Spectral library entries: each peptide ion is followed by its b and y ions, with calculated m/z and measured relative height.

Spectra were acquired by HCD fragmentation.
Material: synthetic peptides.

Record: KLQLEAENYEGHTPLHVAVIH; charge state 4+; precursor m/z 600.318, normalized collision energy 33
156.077 999 y1
242.186 20 b2
269.161 130 y2
338.200 40 y6++
368.229 30 y3
370.245 20 b3
394.224 20 y11+++
439.266 90 y4
443.269 10 y8++
483.329 30 b4
491.593 10 y13+++
493.793 20 y9++
529.607 20 y14+++
538.335 60 y5
562.322 10 y10++
590.833 40 y11++
612.372 40 b5
620.979 20 b16+++
655.354 40 y12++
675.394 20 y6
677.681 10 b18+++
683.409 50 b6
706.844 10 b12++
736.886 10 y13++
757.368 30 b13++
793.907 20 y14++
812.451 40 b7
862.436 50 b15++
885.531 40 y8
893.947 10 y16++
926.494 60 b8

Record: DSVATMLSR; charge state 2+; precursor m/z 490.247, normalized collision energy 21
175.119 20 y1
203.066 160 b2
262.151 90 y2
302.135 190 b3
373.172 180 b4
375.235 140 y3
389.218 120 y7++
474.219 40 b5
506.276 240 y4
607.323 609 y5
678.360 999 y6
777.429 180 y7

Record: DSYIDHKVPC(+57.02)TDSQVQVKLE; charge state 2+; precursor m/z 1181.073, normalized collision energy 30
261.145 40 y2
366.130 70 b3
389.239 420 y3
488.308 100 y4
616.366 100 y5
715.435 80 y6
716.314 40 b12++
731.299 170 b6
823.859 90 b14++
859.394 699 b7
873.394 170 b15++
884.457 410 y15++
930.525 110 y8
937.423 430 b16++
941.970 90 y16++
958.463 999 b8
986.957 280 b17++
998.512 50 y17++
1051.005 330 b18++
1107.547 460 b19++
1123.560 200 y19++
1403.683 420 y12
1431.621 70 b12
1502.752 60 y13

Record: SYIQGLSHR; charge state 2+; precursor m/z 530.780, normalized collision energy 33
175.119 130 y1
251.103 569 b2
312.178 50 y2
349.191 50 y6++
364.187 90 b3
399.210 170 y3
405.733 130 y7++
487.264 30 y8++
512.294 90 y4
549.267 10 b5
569.315 939 y5
662.351 20 b6
697.374 999 y6
810.458 519 y7

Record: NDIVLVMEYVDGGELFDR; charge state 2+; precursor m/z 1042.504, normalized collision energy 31
175.119 280 y1
230.077 410 b2
290.146 70 y2
343.161 999 b3
437.214 80 y3
442.230 689 b4
550.298 120 y4
555.314 320 b5
654.382 140 b6
679.341 30 y5
736.362 60 y6
785.423 30 b7
793.384 649 y7
908.411 340 y8
914.465 20 b8
1007.479 240 y9
1170.543 320 y10
1299.585 250 y11
1430.626 519 y12
1529.694 230 y13
1642.778 160 y14
1741.847 50 y15

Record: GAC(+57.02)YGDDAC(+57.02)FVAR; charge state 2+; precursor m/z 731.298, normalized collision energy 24
129.066 40 b2
175.119 70 y1
246.156 210 y2
289.096 699 b3
345.224 110 y3
452.160 70 b4
492.293 120 y4
509.181 50 b5
587.253 50 y10++
624.208 40 b6
652.324 170 y5
667.269 509 y11++
723.361 220 y6
739.235 20 b7
810.272 30 b8
838.388 200 y7
953.415 210 y8
970.303 20 b9
1010.436 999 y9
1117.371 10 b10
1173.499 599 y10
1216.440 20 b11
1333.530 20 y11

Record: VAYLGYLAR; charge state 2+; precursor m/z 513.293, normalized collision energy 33
171.113 220 b2
175.119 60 y1
246.156 30 y2
334.176 230 b3
359.240 50 y3
522.303 90 y4
579.325 999 y5
692.409 519 y6
855.472 609 y7
926.509 280 y8

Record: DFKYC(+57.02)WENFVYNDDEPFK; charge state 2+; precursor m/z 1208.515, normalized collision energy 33
147.113 130 y1
263.103 50 b2
294.181 170 y2
391.234 999 y3
520.277 230 y4
554.261 509 b4
635.304 310 y5
714.292 200 b5
750.330 180 y6
864.373 380 y7
900.371 150 b6
1027.437 669 y8
1029.413 100 b7
1077.467 130 y16++
1126.505 300 y9
1143.456 40 b8
1151.001 40 y17++
1273.573 220 y10
1290.525 90 b9
1387.616 180 y11
1516.659 120 y12
1702.738 70 y13

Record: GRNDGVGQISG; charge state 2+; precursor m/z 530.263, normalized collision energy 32
163.071 320 y2
276.155 50 y3
328.659 30 b7++
392.688 70 b8++
443.200 80 b4
449.230 30 b9++
492.746 30 b10++
500.221 70 b5
599.290 380 b6
656.311 150 b7
784.370 999 b8
897.454 180 b9